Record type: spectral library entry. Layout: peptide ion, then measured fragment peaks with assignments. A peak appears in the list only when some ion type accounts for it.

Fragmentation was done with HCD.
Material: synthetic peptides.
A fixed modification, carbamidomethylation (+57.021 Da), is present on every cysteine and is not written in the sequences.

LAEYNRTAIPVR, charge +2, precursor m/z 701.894
102.055 (0.06)[imm E] 112.087 (0.05)[imm R-NH3] 136.076 (0.31)[imm Y] 157.134 (0.24)[a2] 158.092 (0.08)[y1-NH3] 175.119 (1.00)[y1] 185.128 (0.34)[b2] 257.161 (0.07)[y2-NH3]
274.188 (0.04)[y2] 314.171 (0.12)[b3] 354.214 (0.40)[y3-NH3] 371.241 (0.44)[y3] 455.270 (0.05)[y8-NH3++] 484.321 (0.07)[y4] 545.313 (0.24)[y9++] 555.361 (0.12)[y5]
638.393 (0.05)[y6-H2O] 656.411 (0.25)[y6] 692.882 (0.09)[precursor-H2O++] 693.387 (0.14)[precursor-NH3++] 719.383 (0.06)[a6] 747.373 (0.04)[b6] 795.486 (0.07)[y7-NH3] 848.423 (0.07)[b7]
891.467 (0.08)[a8] 902.440 (0.05)[b8-NH3] 909.537 (0.13)[y8-NH3] 919.465 (0.21)[b8] 1004.558 (0.30)[a9] 1032.547 (0.34)[b9] 1200.675 (0.33)[a11] 1228.672 (0.11)[b11]
1272.660 (0.07)[y11-NH3]
Confidence: almost certain, 99%

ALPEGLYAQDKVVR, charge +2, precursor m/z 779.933
136.076 (0.17)[imm Y] 143.118 (0.03)[internal GL-CO] 157.134 (0.38)[a2] 158.093 (0.02)[y1-NH3] 171.113 (0.03)[internal GL] 175.119 (0.28)[y1] 185.128 (0.09)[b2] 187.072 (0.03)[internal EG]
199.108 (0.47)[internal PE-CO] 216.134 (0.02)[internal DK-CO] 227.103 (0.52)[internal PE] 235.108 (0.02)[internal YA] 244.129 (0.04)[internal DK] 257.161 (0.03)[y2-NH3] 274.187 (0.10)[y2] 282.145 (0.03)[internal EGL-H2O]
284.124 (0.83)[internal PEG] 300.155 (0.06)[internal EGL] 315.130 (0.02)[internal AQD] 334.177 (0.06)[internal GLY] 372.189 (0.02)[internal QDK] 373.256 (0.09)[y3] 397.208 (0.27)[internal LPEG] 405.214 (0.02)[internal GLYA]
408.240 (0.06)[y7++] 440.249 (0.05)[a5] 443.225 (0.02)[internal AQDK] 468.245 (0.05)[b5] 478.192 (0.04)[internal YAQD] 484.324 (0.03)[y4-NH3] 489.772 (0.12)[y8++] 501.351 (0.63)[y4]
546.316 (0.04)[y9++] 560.270 (0.06)[internal PEGLY] 574.825 (0.18)[y10++] 599.355 (0.04)[y5-NH3] 616.379 (0.20)[y5] 630.340 (0.07)[y11-H2O++] 631.309 (0.04)[internal PEGLYA] 639.347 (0.10)[y11++]
678.868 (0.02)[y12-H2O++] 679.366 (0.03)[y12-NH3++] 687.873 (0.32)[y12++] 727.417 (0.05)[y6-NH3] 744.437 (0.32)[y6] 798.451 (0.07)[y7-NH3] 815.474 (0.78)[y7] 960.522 (0.02)[y8-H2O]
961.514 (0.08)[y8-NH3] 978.537 (1.00)[y8] 1091.623 (0.16)[y9] 1131.619 (0.05)[y10-NH3] 1148.643 (0.67)[y10] 1259.676 (0.06)[y11-H2O] 1277.686 (0.32)[y11] 1356.718 (0.02)[y12-H2O]
1357.716 (0.03)[y12-NH3] 1374.740 (0.35)[y12]
Confidence: almost certain, 99%